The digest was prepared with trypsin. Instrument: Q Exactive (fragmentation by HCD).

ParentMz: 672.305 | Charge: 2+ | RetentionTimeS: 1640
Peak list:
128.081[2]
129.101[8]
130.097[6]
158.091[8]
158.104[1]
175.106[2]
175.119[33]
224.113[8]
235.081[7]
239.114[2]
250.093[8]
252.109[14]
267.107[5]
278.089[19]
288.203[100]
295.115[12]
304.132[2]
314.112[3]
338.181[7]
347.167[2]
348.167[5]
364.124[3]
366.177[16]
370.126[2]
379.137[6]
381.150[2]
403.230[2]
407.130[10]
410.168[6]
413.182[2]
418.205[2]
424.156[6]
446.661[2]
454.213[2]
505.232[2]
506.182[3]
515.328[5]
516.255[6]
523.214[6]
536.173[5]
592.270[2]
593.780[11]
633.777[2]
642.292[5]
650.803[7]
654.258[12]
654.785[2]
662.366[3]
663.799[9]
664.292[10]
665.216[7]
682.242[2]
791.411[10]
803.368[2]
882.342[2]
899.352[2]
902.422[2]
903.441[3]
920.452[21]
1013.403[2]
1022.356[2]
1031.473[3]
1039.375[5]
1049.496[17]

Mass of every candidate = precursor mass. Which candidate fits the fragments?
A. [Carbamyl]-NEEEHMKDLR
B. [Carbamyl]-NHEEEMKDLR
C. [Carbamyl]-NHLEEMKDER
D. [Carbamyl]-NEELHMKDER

(B)
Matched b and y ions stand at 6 for A, 11 for B, 4 for C and 2 for D.

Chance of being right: 90%
Ions assigned:
158.091,y1-NH3
175.119,y1
239.114,internal HE-CO
267.107,internal HE
278.089,b2-NH3
288.203,y2
295.115,b2
403.230,y3
407.130,b3-NH3
424.156,b3
536.173,b4-NH3
593.780,y9²⁺
662.366,y5
665.216,b5-NH3
682.242,b5
791.411,y6
920.452,y7
1039.375,b8-NH3
1049.496,y8